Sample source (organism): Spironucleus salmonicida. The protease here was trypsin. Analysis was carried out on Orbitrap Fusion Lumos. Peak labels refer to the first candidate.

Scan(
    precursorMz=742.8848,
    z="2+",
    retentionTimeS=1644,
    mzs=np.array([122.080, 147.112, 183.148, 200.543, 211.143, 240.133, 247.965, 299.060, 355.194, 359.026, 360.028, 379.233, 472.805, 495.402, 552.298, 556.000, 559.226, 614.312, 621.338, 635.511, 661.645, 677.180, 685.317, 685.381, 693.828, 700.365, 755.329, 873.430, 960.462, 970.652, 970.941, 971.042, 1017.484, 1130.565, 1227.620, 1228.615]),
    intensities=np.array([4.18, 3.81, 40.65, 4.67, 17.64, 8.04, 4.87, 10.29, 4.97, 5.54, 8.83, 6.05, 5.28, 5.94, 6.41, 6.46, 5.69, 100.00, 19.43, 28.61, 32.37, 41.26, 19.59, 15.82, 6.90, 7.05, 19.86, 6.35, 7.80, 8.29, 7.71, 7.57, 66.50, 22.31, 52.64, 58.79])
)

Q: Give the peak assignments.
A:
- 147.112: y1 +K
- 552.298: y4 +YLE
- 873.430: y7 +SSF
- 960.462: y8 +S
- 1017.484: y9 +G
- 1130.565: y10 +L
- 1227.620: y11 +P
- 614.312: y11++
- 355.194: b4
- 240.133: b3-H2O
- 183.148: int(PL-CO)
- 211.143: int(PL)
- 1228.615: y11 iso1

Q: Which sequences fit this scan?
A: ASVPLGSSSFYLEK, probability 99%